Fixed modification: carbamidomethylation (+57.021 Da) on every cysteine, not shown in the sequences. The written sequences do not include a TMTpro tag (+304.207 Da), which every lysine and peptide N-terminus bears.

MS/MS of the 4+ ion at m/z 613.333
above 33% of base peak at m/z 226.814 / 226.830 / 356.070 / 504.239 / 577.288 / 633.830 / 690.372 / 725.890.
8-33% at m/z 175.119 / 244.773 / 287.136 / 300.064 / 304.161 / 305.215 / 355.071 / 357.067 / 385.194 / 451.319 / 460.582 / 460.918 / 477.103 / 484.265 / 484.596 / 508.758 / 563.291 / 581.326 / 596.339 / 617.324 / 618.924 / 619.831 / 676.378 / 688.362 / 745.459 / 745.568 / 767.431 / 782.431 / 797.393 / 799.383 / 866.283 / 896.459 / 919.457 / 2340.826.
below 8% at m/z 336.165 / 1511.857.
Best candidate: HSFNEPHILAIAQAIAEER
Reliability: 99%
Calculated mass: 2449.3038 Da; Share of listed intensity explained: 53%; Bonds covered: 13 of 18; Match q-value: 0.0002
Peak assignments: 175.119 is y1 +R, 304.161 is y2 +E, 504.239 is y4 +AE, 617.324 is y5 +I, 688.362 is y6 +A, 676.378 is b3 +HSF, 919.457 is b5 +NE, 508.758 is b6 2+ +P, 577.288 is b7 2+ +H, 385.194 is b7 3+, 633.830 is b8 2+ +I, 690.372 is b9 2+ +L, 460.582 is b9 3+, 725.890 is b10 2+ +A, 484.265 is b10 3+, 782.431 is b11 2+ +I, 287.136 is y2-NH3, 305.215 is intact tag, 460.918 is b9 3+ isotope, 484.596 is b10 3+ isotope

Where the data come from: The protease here was trypsin. Data acquired on Orbitrap Fusion Lumos.